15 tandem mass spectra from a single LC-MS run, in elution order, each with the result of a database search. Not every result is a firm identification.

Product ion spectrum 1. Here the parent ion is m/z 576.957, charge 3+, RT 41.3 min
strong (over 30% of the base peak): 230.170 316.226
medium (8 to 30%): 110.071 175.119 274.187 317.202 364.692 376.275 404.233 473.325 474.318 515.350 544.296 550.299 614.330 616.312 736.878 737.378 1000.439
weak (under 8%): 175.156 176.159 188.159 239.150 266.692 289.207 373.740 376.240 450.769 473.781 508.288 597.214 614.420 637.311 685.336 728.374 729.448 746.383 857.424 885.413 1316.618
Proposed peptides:
1) [TMT6plex]-SSPDS[Phospho]AEDVRK[TMT6plex] (confident)
PTMs: a TMT 6/10/11-plex tag on the N-terminus, phosphorylation on S5 and a TMT 6/10/11-plex tag on K11
Matched intensity: 66%
Backbone bonds with an ion: 8 of 10
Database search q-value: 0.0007
Stretches of unproven order: P3-D4, A6-E7
Interpreted peaks: 376.275: y1; 266.692: y2^2; 316.226: y3^2; 373.740: y4^2; 473.781: y6^2; 317.202: b1; 404.233: b2; 616.312: b4; 515.350: y2-NH3; 614.420: y3-NH3; 729.448: y4-NH3; 508.288: y7-H3PO4^2; 614.330: y9-H3PO4^2; 685.336: b5-H3PO4; 885.413: b7-H3PO4; 1000.439: b8-H3PO4; 289.207: a1; 376.240: a2; 544.296: precursor-H3PO4^3; 230.170: cleaved tag

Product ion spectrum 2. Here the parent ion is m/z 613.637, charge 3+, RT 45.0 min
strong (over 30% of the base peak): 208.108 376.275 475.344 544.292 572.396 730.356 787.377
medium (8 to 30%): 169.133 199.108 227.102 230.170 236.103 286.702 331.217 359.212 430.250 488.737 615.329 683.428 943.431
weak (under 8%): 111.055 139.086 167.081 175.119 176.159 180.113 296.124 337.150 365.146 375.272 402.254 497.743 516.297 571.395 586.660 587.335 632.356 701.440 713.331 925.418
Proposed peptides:
1) [TMT6plex]-EANAN[Deamidated]GS[Phospho]SPEPVK[TMT6plex] (fairly confident)
PTMs: a TMT 6/10/11-plex tag on the N-terminus, deamidation on N5, phosphorylation on S7 and a TMT 6/10/11-plex tag on K13
Matched intensity: 75%
Backbone bonds with an ion: 10 of 12
Protein match: MAP7 domain-containing protein 1 (MAP7D1, Q3KQU3)
Species: Homo sapiens
Stretches of unproven order: S7-P9
Interpreted peaks: 376.275: y1; 475.344: y2; 572.396: y3; 286.702: y3^2; 701.440: y4; 359.212: b1; 430.250: b2; 544.292: b3; 615.329: b4; 730.356: b5; 787.377: b6; 683.428: y4-H2O; 713.331: b5-NH3; 943.431: b8-H3PO4; 331.217: a1; 402.254: a2; 516.297: a3; 587.335: a4; 199.108: int(PE-CO); 227.102: int(PE); 230.170: cleaved tag

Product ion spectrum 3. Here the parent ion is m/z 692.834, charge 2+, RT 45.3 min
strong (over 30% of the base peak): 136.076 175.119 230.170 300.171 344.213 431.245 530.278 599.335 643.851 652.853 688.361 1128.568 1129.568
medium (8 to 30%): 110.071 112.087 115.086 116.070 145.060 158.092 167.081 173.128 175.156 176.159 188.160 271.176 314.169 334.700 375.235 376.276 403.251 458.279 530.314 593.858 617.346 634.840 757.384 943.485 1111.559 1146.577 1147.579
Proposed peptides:
1) [TMT6plex]-NSVS[Phospho]PSESLR (confident)
PTMs: a TMT 6/10/11-plex tag on the N-terminus and phosphorylation on S4
Matched intensity: 46%
Backbone bonds with an ion: 6 of 9
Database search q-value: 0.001
Protein match: Transducin-like enhancer protein 3 (TLE3, Q04726)
Species: Homo sapiens
Stretches of unproven order: P5-E7, S8-L9
Interpreted peaks: 175.119: y1; 375.235: y3; 688.361: y6; 344.213: b1; 431.245: b2; 530.314: b3; 158.092: y1-NH3; 271.176: y2-NH3; 757.384: y7-H3PO4; 943.485: y9-H3PO4; 599.335: b4-H3PO4; 403.251: a2; 643.851: precursor-H3PO4^2; 112.087: Imm-R-NH3; 230.170: cleaved tag

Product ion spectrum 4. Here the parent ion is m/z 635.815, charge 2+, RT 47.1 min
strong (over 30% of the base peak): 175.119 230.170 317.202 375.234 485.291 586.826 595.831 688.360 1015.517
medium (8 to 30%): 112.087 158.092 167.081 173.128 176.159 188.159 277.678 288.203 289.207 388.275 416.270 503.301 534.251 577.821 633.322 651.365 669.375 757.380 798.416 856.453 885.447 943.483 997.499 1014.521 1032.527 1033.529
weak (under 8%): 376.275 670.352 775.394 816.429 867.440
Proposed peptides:
1) [TMT6plex]-SVS[Phospho]PSESLR (fairly confident)
2) [TMT6plex]-SVSPS[Phospho]ESLR (doubtful)
The fragments leave the site open.
PTMs: a TMT 6/10/11-plex tag on the N-terminus and phosphorylation on S3
Matched intensity: 57%
Backbone bonds with an ion: 6 of 8
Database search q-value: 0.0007
Protein match: Transducin-like enhancer protein 3 (TLE3, Q04726)
Species: Homo sapiens
Stretches of unproven order: P4-E6
Interpreted peaks (first sequence): 175.119: y1; 288.203: y2; 375.234: y3; 688.360: y6; 317.202: b1; 416.270: b2; 158.092: y1-NH3; 670.352: y6-H2O; 757.380: y7-H3PO4; 856.453: y8-H3PO4; 485.291: b3-H3PO4; 669.375: b5-H3PO4; 798.416: b6-H3PO4; 885.447: b7-H3PO4; 289.207: a1; 388.275: a2; 586.826: precursor-H3PO4^2; 112.087: Imm-R-NH3; 230.170: cleaved tag

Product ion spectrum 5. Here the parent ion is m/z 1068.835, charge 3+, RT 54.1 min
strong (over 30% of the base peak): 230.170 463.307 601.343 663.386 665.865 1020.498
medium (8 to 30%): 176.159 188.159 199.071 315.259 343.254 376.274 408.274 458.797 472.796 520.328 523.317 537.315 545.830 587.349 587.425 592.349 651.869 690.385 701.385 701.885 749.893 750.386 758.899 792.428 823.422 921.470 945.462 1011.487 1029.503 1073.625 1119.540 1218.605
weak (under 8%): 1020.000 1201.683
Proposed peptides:
1) [TMT6plex]-LREMEHYFS[Phospho]QGLS[Phospho]VQLFN[Deamidated]DGSK[TMT6plex] (doubtful)
2) [TMT6plex]-LREMEHY[Phospho]FSQGLS[Phospho]VQLFNDGSK[TMT6plex] isolated at M+1 (doubtful)
3) [TMT6plex]-LREMEHY[Phospho]FS[Phospho]QGLSVQLFNDGSK[TMT6plex] isolated at M+1 (doubtful)
Interpreted peaks (first sequence): 376.274: y1; 463.307: y2; 520.328: y3; 750.386: y5; 343.254: b1; 315.259: a1; 230.170: cleaved tag

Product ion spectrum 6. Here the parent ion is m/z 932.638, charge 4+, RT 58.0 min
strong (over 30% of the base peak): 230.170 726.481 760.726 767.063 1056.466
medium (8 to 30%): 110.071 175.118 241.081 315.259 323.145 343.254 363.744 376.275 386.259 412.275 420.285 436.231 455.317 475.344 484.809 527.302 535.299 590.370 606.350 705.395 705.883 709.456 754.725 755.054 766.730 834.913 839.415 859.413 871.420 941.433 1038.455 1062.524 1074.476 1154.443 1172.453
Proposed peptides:
1) [TMT6plex]-IS[Phospho]DS[Phospho]ESEDPPRHQAS[Phospho]DS[Phospho]ENEELPK[TMT6plex]PR (tentative)
2) [TMT6plex]-IS[Phospho]DSES[Phospho]EDPPRHQAS[Phospho]DS[Phospho]ENEELPK[TMT6plex]PR (tentative)
The fragments leave the site open.
Protein match: Protein IWS1 homolog (IWS1, Q96ST2)
Species: Homo sapiens
Interpreted peaks (first sequence): 175.118: y1; 726.481: y4; 363.744: y4^2; 420.285: y5^2; 484.809: y6^2; 606.350: y8^2; 343.254: b1; 709.456: y4-NH3; 412.275: b2-H3PO4; 527.302: b3-H3PO4; 1154.443: b8-H3PO4; 315.259: a1; 110.071: Imm-H; 230.170: cleaved tag

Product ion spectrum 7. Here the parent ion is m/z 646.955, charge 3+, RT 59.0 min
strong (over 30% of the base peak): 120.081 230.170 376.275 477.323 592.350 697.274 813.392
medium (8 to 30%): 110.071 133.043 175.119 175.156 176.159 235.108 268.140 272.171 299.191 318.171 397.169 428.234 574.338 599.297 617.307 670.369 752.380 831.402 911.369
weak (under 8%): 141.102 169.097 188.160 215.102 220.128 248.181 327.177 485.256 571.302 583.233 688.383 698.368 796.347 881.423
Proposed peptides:
1) [TMT6plex]-S[Phospho]EGNVDFEC[Carbamidomethyl]DTK[TMT6plex] (confident)
PTMs: a TMT 6/10/11-plex tag on the N-terminus, phosphorylation on S1, carbamidomethylation on C9 and a TMT 6/10/11-plex tag on K12
Matched intensity: 73%
Backbone bonds with an ion: 10 of 11
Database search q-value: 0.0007
Protein match: Deoxynucleotidyltransferase terminal-interacting protein 2 (DNTTIP2, Q5QJE6)
Species: Homo sapiens
Stretches of unproven order: E2-G3
Interpreted peaks: 376.275: y1; 477.323: y2; 592.350: y3; 752.380: y4; 881.423: y5; 397.169: b1; 583.233: b3; 697.274: b4; 796.347: b5; 911.369: b6; 574.338: y3-H2O; 428.234: b2-H3PO4; 485.256: b3-H3PO4; 599.297: b4-H3PO4; 698.368: b5-H3PO4; 813.392: b6-H3PO4; 215.102: int(VD); 120.081: Imm-F; 133.043: Imm-C(cam); 230.170: cleaved tag

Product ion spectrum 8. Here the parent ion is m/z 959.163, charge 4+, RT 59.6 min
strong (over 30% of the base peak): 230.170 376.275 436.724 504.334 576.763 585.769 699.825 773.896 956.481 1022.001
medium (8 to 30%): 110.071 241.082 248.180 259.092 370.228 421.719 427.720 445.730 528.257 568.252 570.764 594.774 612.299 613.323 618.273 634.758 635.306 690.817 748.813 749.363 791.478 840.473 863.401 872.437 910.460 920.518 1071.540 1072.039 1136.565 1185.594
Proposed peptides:
1) [TMT6plex]-RNTSS[Phospho]DNS[Phospho]DVEVMPAQS[Phospho]PREDEESSIQK[TMT6plex] (doubtful)
2) [TMT6plex]-RNTS[Phospho]SDNS[Phospho]DVEVMPAQS[Phospho]PREDEESSIQK[TMT6plex] (doubtful)
3) [TMT6plex]-RNT[Phospho]SSDNS[Phospho]DVEVMPAQS[Phospho]PREDEESSIQK[TMT6plex] (doubtful)
The fragments leave the site open.
Protein match: Chromodomain-helicase-DNA-binding protein 8 (CHD8, Q9HCK8)
Species: Homo sapiens
Interpreted peaks (first sequence): 376.275: y1; 504.334: y2; 791.478: y5; 920.518: y6; 773.896: y11^2; 956.481: y15-H3PO4^2; 1022.001: y16-H3PO4^2; 1071.540: y17-H3PO4^2; 1185.594: y19-H3PO4^2; 872.437: b6-H3PO4; 436.724: b6-H3PO4^2; 634.758: b9-H3PO4^2; 748.813: b11-H3PO4^2; 241.082: int(EE-H2O); 259.092: int(EE); 230.170: cleaved tag; 1072.039: y17-H3PO4^2 isotope

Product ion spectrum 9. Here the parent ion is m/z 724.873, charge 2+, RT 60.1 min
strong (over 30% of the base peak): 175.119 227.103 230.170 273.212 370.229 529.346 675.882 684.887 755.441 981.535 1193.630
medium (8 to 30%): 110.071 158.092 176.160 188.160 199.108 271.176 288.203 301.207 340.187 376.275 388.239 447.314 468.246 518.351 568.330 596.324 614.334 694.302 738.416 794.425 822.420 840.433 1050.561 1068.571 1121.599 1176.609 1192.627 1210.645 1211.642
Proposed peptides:
1) [TMT6plex]-AS[Phospho]PEPELQLR (confident)
PTMs: a TMT 6/10/11-plex tag on the N-terminus and phosphorylation on S2
Matched intensity: 66%
Backbone bonds with an ion: 6 of 9
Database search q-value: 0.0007
Protein match: Interferon-induced helicase C domain-containing protein 1 (IFIH1, Q9BYX4)
Species: Homo sapiens
Stretches of unproven order: P3-E4, P5-E6, L7-Q8
Interpreted peaks: 175.119: y1; 288.203: y2; 529.346: y4; 755.441: y6; 981.535: y8; 301.207: b1; 694.302: b4; 158.092: y1-NH3; 271.176: y2-NH3; 738.416: y6-NH3; 1050.561: y9-H3PO4; 370.229: b2-H3PO4; 596.324: b4-H3PO4; 822.420: b6-H3PO4; 273.212: a1; 675.882: precursor-H3PO4^2; 199.108: int(PE-CO); 227.103: int(PE); 340.187: int(PEL); 468.246: int(PELQ); 230.170: cleaved tag

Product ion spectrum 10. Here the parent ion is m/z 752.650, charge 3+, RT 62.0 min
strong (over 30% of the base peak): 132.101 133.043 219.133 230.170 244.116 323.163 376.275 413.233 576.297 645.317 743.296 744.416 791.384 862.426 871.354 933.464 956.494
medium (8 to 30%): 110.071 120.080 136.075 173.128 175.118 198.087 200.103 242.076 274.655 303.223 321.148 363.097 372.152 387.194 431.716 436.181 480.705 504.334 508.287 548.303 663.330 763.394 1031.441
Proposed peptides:
1) [TMT6plex]-GGS[Phospho]YSQAAC[Carbamidomethyl]SDSAQGSDVSL (fairly confident)
PTMs: a TMT 6/10/11-plex tag on the N-terminus, phosphorylation on S3 and carbamidomethylation on C9
Matched intensity: 50%
Backbone bonds with an ion: 3 of 19
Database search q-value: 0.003
Protein match: HLA class I histocompatibility antigen, B alpha chain (HLA-B, P01889)
Species: Homo sapiens
Stretches of unproven order: G1-A8, C9-V18
Interpreted peaks: 132.101: y1; 219.133: y2; 1031.441: b8; 413.233: b3-H3PO4; 576.297: b4-H3PO4; 663.330: b5-H3PO4; 743.296: b5-H2O; 791.384: b6-H3PO4; 871.354: b6-H2O; 862.426: b7-H3PO4; 933.464: b8-H3PO4; 363.097: int(C[Carbamidomethyl]SD); 133.043: Imm-C(cam); 136.075: Imm-Y; 230.170: cleaved tag

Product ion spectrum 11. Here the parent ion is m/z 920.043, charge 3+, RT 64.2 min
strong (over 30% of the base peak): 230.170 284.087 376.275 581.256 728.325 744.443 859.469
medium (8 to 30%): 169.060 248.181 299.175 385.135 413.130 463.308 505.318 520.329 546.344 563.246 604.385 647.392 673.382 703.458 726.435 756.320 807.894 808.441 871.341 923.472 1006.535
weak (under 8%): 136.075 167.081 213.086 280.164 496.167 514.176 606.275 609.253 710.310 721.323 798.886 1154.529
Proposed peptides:
1) [TMT6plex]-RTADS[Phospho]S[Phospho]SSEDEEEY[Phospho]VVEK[TMT6plex] (doubtful)
2) [TMT6plex]-RTADSS[Phospho]S[Phospho]SEDEEEY[Phospho]VVEK[TMT6plex] (doubtful)
3) [TMT6plex]-RTADSSS[Phospho]S[Phospho]EDEEEY[Phospho]VVEK[TMT6plex] (doubtful)
4) [TMT6plex]-RTADSS[Phospho]SS[Phospho]EDEEEY[Phospho]VVEK[TMT6plex] (doubtful)
The fragments leave the site open.
Interpreted peaks (first sequence): 376.275: y1; 505.318: y2; 604.385: y3; 703.458: y4; 673.382: b4; 136.075: Imm-Y; 230.170: cleaved tag

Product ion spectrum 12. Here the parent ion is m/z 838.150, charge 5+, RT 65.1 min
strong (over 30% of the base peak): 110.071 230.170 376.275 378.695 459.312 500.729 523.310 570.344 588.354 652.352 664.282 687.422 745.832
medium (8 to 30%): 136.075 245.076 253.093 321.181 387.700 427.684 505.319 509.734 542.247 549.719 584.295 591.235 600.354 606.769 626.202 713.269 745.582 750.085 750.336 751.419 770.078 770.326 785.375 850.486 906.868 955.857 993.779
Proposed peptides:
1) [TMT6plex]-GRES[Phospho]DEDT[Phospho]EDAS[Phospho]ETDLAK[TMT6plex]HDEEDYVEM[Oxidation]K[TMT6plex] (tentative)
2) [TMT6plex]-GRES[Phospho]DEDT[Phospho]EDASET[Phospho]DLAK[TMT6plex]HDEEDYVEM[Oxidation]K[TMT6plex] (doubtful)
3) [TMT6plex]-GRES[Phospho]DEDT[Phospho]EDASETDLAK[TMT6plex]HDEEDY[Phospho]VEM[Oxidation]K[TMT6plex] (doubtful)
The fragments leave the site open.
Protein match: Sin3 histone deacetylase corepressor complex component SDS3 (SUDS3, Q9H7L9)
Species: Homo sapiens
Interpreted peaks (first sequence): 376.275: y1; 523.310: y2; 652.352: y3; 751.419: y4; 427.684: b5^2; 549.719: b7^2; 459.312: y2-CH4SO; 588.354: y3-CH4SO; 687.422: y4-CH4SO; 850.486: y5-CH4SO; 321.181: b4-H3PO4^2; 378.695: b5-H3PO4^2; 500.729: b7-H3PO4^2; 591.235: b8-H3PO4^2; 713.269: b10-H3PO4^2; 110.071: Imm-H; 136.075: Imm-Y; 230.170: cleaved tag

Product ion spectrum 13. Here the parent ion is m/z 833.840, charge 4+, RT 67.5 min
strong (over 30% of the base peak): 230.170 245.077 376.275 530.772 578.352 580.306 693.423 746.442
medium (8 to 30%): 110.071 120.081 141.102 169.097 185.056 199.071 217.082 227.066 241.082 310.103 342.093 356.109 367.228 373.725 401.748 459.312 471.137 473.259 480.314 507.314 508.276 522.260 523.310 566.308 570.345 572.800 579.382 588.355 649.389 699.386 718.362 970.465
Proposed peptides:
1) [TMT6plex]-HIVNHDDVFEES[Phospho]EELS[Phospho]S[Phospho]DEEM[Oxidation]K[TMT6plex] (fairly confident)
PTMs: a TMT 6/10/11-plex tag on the N-terminus, phosphorylation on S12, phosphorylation on S16, phosphorylation on S17, oxidation on M21 and a TMT 6/10/11-plex tag on K22
Matched intensity: 62%
Backbone bonds with an ion: 11 of 21
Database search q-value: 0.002
Protein match: Erbin (ERBIN, Q96RT1)
Species: Homo sapiens
Stretches of unproven order: H5-D6, F9-E10, S12-E20
Interpreted peaks: 376.275: y1; 523.310: y2; 367.228: b1; 480.314: b2; 579.382: b3; 693.423: b4; 473.259: b6^2; 530.772: b7^2; 580.306: b8^2; 718.362: b10^2; 522.260: b11^3; 459.312: y2-CH4SO; 588.355: y3-CH4SO; 217.082: int(DE-CO); 227.066: int(DE-H2O); 245.077: int(DE); 110.071: Imm-H; 120.081: Imm-F; 230.170: cleaved tag

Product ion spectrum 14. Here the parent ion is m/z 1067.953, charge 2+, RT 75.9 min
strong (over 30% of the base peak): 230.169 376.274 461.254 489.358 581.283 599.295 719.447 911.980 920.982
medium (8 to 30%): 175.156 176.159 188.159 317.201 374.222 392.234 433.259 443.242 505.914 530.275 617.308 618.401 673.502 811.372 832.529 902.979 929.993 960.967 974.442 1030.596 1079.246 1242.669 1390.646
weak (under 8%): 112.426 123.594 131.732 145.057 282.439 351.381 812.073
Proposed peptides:
1) [TMT6plex]-SGSS[Phospho]S[Phospho]PDS[Phospho]EITELK[TMT6plex] (fairly confident)
2) [TMT6plex]-SGS[Phospho]SS[Phospho]PDS[Phospho]EITELK[TMT6plex] (doubtful)
The fragments leave the site open.
PTMs: a TMT 6/10/11-plex tag on the N-terminus, phosphorylation on S4, phosphorylation on S5, phosphorylation on S8 and a TMT 6/10/11-plex tag on K14
Matched intensity: 50%
Backbone bonds with an ion: 8 of 13
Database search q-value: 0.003
Protein match: CTP synthase 1 (CTPS1, P17812)
Species: Homo sapiens
Stretches of unproven order: S4-E9
Interpreted peaks (first sequence): 376.274: y1; 489.358: y2; 618.401: y3; 719.447: y4; 832.529: y5; 317.201: b1; 374.222: b2; 461.254: b3; 1030.596: y7-H3PO4; 1242.669: y9-H3PO4; 443.242: b3-H2O; 530.275: b4-H3PO4; 433.259: a3; 230.169: cleaved tag

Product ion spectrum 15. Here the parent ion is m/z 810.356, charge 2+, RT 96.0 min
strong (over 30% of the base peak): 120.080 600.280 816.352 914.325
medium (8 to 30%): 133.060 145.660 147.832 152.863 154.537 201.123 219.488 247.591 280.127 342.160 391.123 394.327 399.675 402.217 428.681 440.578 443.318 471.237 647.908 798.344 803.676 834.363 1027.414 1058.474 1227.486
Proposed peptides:
1) [TMT6plex]-GDS[Phospho]ETDLEALFN (confident)
PTMs: a TMT 6/10/11-plex tag on the N-terminus and phosphorylation on S3
Matched intensity: 65%
Backbone bonds with an ion: 6 of 11
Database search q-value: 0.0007
Protein match: Transcriptional coactivator YAP1 (YAP1, P46937)
Species: Homo sapiens
Stretches of unproven order: G1-D2, S3-D6, E8-A9
Interpreted peaks: 133.060: y1; 280.127: y2; 402.217: b2; 914.325: b6; 1027.414: b7; 1227.486: b9; 471.237: b3-H3PO4; 600.280: b4-H3PO4; 816.352: b6-H3PO4; 1058.474: b8-H3PO4; 120.080: Imm-F

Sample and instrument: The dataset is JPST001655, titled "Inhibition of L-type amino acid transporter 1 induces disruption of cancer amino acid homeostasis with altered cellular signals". Source species: Homo sapiens. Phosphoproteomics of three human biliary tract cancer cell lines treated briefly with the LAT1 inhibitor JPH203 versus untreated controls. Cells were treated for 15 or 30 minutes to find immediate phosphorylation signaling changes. Proteolysis: trypsin. The data come from Q Exactive.